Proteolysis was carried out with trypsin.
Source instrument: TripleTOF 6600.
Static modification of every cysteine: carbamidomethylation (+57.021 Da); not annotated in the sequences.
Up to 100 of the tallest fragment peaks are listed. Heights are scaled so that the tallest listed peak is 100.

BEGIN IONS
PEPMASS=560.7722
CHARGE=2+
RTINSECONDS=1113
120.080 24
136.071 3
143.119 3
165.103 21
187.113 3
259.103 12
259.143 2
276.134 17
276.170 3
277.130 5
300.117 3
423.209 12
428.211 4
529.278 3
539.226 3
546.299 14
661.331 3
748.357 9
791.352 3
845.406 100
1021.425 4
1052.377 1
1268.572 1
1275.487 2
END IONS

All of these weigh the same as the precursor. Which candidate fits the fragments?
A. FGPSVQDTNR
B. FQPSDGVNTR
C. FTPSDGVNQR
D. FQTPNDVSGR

Option B: FQPSDGVNTR.

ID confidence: very strong
Marked peaks: imm(F) 120.080; y2-NH3 259.143; b2 276.134; y2 276.170; internal-PSD 300.117; y8++ 423.209; y5-NH3 529.278; y5 546.299; y6 661.331; y7 748.357; y8 845.406